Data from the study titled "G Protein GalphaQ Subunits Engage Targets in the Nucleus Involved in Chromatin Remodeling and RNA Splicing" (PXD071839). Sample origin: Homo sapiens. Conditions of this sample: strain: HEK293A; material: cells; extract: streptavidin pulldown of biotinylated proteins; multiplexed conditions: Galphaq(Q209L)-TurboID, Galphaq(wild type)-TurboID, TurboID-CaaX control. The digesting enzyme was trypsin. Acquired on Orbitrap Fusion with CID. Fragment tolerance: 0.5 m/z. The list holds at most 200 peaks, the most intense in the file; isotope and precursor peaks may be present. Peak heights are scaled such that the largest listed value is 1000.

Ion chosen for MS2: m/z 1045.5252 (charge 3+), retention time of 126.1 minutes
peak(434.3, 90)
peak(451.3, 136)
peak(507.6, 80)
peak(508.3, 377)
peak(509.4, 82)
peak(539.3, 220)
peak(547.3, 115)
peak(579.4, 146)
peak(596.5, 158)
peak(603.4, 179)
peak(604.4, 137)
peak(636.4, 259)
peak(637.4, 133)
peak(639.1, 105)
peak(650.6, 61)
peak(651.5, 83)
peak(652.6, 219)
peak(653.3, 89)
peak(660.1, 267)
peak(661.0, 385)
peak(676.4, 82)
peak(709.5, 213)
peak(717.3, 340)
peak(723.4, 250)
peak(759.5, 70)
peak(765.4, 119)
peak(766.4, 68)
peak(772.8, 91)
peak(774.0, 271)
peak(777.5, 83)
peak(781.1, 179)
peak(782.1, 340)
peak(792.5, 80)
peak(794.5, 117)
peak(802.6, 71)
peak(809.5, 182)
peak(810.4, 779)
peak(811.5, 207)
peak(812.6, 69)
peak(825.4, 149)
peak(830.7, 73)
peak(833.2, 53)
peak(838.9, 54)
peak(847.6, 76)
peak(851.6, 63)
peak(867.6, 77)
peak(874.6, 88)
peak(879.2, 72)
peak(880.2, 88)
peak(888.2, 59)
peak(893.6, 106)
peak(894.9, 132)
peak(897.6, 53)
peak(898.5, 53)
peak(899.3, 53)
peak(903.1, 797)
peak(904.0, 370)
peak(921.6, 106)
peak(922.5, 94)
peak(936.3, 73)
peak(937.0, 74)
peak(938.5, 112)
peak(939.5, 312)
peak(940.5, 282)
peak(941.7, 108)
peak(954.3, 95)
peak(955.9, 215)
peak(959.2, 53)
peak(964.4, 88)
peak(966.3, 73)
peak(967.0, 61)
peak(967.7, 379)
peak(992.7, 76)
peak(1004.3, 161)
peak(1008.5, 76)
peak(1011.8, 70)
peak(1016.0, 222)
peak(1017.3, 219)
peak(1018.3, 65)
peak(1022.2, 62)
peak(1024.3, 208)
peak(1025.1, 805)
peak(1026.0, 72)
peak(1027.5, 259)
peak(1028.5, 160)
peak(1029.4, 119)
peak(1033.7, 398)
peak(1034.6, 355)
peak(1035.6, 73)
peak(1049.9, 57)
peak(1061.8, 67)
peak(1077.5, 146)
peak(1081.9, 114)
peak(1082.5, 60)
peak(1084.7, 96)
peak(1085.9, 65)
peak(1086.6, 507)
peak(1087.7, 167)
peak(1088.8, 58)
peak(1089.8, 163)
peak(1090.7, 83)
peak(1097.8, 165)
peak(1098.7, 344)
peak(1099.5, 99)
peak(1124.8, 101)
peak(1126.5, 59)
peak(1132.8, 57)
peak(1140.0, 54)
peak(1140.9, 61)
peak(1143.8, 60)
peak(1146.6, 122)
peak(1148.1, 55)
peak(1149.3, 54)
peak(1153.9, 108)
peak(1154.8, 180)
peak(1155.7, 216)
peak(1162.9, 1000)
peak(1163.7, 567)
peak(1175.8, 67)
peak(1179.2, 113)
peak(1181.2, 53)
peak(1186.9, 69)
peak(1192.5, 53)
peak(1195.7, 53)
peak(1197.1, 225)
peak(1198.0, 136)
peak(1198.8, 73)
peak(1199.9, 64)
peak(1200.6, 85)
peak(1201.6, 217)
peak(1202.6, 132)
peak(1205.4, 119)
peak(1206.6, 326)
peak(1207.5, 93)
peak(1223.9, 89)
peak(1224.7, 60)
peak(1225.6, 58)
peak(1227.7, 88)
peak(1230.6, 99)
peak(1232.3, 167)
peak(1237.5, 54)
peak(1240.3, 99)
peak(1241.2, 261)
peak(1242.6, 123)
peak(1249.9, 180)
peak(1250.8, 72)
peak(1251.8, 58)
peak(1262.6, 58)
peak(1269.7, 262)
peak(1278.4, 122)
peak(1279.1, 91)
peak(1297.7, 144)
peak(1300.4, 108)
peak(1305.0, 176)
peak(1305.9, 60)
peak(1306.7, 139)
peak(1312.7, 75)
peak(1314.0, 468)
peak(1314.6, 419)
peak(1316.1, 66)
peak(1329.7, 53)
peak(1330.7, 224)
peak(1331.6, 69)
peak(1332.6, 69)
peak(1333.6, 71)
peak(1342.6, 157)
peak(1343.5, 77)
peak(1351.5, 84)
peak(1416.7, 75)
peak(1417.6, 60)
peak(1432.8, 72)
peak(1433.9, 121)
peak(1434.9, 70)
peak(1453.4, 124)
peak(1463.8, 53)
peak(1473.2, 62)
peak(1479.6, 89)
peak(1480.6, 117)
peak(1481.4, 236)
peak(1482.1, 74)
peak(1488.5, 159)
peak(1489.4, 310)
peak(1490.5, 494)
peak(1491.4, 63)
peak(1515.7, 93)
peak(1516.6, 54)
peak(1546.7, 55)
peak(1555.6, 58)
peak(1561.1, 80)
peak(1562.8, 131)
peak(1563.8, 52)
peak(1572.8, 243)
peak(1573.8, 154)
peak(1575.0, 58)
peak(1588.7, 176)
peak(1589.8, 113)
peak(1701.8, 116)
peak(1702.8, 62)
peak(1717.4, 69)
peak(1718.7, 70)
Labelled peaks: -
Likeliest peptide: no reliable match
Measured neutral mass: 3133.554 Da